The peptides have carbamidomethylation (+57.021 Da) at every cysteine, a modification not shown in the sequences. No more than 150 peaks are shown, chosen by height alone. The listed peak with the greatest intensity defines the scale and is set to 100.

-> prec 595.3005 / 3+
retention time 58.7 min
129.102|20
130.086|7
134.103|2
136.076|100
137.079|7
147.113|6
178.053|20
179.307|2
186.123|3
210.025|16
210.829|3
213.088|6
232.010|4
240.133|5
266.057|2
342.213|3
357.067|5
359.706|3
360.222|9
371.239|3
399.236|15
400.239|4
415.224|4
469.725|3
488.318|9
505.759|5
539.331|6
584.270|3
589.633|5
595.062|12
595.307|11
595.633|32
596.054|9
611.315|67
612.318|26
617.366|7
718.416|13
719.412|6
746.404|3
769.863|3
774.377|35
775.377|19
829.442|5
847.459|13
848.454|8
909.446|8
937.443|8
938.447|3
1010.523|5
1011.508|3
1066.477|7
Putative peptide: RIEPDYYETEKNVK - 99%
Mods: none
Molecular formula: C79H122N20O27
Theoretical neutral mass: 1782.8788 Da
Mass error: +0.5 ppm
Cleavages seen: 10 of 13
Peak annotations: 129.102 (y1-H2O), 130.086 (y1-NH3), 136.076 (imm. Y), 137.079 (imm. Y iso1), 147.113 (y1), 213.088 (internal-PD), 240.133 (b4-NH3^2), 342.213 (y3-H2O), 359.706 (y6^2), 360.222 (y3), 371.239 (a3), 399.236 (b3), 400.239 (b3 iso1), 415.224 (y7-H2O^2), 488.318 (y4), 505.759 (y8^2), 584.270 (b9^2), 589.633 (precursor-NH3^3), 611.315 (b5), 612.318 (b5 iso1), 617.366 (y5), 718.416 (y6), 769.863 (b12^2), 774.377 (b6), 775.377 (b6 iso1), 829.442 (y7-H2O), 847.459 (y7), 909.446 (a7), 937.443 (b7), 938.447 (b7 iso1), 1010.523 (y8), 1066.477 (b8)

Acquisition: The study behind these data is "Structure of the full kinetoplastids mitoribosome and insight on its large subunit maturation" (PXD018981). Species in the dataset: Leishmania tarentolae and Trypanosoma cruzi cruzi. Digested with trypsin. Instrument for these spectra: Q Exactive.